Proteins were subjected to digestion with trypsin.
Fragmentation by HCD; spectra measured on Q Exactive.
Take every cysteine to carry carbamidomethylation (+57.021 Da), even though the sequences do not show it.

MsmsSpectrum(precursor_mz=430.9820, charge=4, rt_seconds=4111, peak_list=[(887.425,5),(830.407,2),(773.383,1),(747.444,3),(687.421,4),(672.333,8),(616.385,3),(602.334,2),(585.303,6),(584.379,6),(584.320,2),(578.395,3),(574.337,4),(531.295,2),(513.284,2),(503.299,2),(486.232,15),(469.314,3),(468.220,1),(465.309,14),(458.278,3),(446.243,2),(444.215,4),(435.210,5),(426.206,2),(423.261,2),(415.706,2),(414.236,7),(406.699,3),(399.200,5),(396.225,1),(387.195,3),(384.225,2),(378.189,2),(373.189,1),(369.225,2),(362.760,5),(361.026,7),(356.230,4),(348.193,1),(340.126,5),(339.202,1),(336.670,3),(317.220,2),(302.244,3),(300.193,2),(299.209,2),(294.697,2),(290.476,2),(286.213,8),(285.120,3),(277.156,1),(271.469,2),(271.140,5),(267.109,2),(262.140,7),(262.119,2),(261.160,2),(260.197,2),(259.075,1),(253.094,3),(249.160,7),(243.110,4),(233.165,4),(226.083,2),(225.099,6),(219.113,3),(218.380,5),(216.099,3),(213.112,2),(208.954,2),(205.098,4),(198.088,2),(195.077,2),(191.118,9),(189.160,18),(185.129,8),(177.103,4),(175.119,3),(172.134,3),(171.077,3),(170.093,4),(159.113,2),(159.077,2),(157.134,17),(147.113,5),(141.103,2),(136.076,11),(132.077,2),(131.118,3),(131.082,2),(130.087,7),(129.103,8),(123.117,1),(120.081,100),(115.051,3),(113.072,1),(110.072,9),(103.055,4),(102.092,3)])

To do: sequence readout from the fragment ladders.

Precursor neutral mass is 1719.899 Da (m/z 430.9820, charge state 4+).

In the y series, reading runs from the C-terminus and begins at water plus a proton (19.018):
y1 147.113: +128.095 = K
y2 262.140: +115.027 = D
y3 399.200: +137.060 = H
y4 486.232: +87.032 = S
y5 585.303: +99.071 = V
y6 672.333: +87.030 = S
y7 773.383: +101.050 = T
y8 830.407: +57.024 = G
y9 887.425: +57.018 = G
Subtract the last y ion from the whole peptide (MH+): 833.48 = a stretch that the mass alone does not identify

The b ions, taken from the N-terminus, build up from a proton (1.007):
b? 356.230: +355.223 = a stretch that the mass alone does not identify
b? 469.314: +113.084 = L/I
b? 616.385: +147.071 = F
b? 687.421: +71.036 = A

b 687.421 plus y 887.425 differs from the neutral mass plus two protons by 147.07 = F

From these steps alone: <gap 355.223>LFAFGGTSVSHDK. Each L may be isoleucine.

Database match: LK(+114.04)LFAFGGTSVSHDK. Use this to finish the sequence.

- LK(+114.04): calculated 355.222, observed 355.223
Calculated mass 1719.894 Da; observed 1719.899 Da.

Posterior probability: 0.99
Marked peaks: 147.113: y(1) | 262.140: y(2) | 399.200: y(3) | 486.232: y(4) | 585.303: y(5) | 672.333: y(6) | 336.670: y(6)++ | 773.383: y(7) | 387.195: y(7)++ | 830.407: y(8) | 415.706: y(8)++ | 887.425: y(9) | 444.215: y(9)++ | 356.230: b(2) | 469.314: b(3) | 616.385: b(4) | 687.421: b(5) | 129.103: y(1)-H2O | 130.087: y(1)-NH3 | 468.220: y(4)-H2O | 378.189: y(7)-H2O++ | 406.699: y(8)-H2O++ | 435.210: y(9)-H2O++ | 339.202: b(2)-NH3 | 115.051: internal GG | 131.082: internal GT-CO | 159.077: internal GT | 177.103: internal FG-CO | 191.118: internal FA-CO | 198.088: internal GGT-H2O | 205.098: internal FG | 216.099: internal GGT | 219.113: internal FA | 225.099: internal SH | 233.165: internal LF-CO | 253.094: internal HD | 261.160: internal LF | 262.119: internal FGG | 340.126: internal SHD | 503.299: internal K(+114.04)LF | 574.337: internal K(+114.04)LFA | 110.072: imm. H | 120.081: imm. F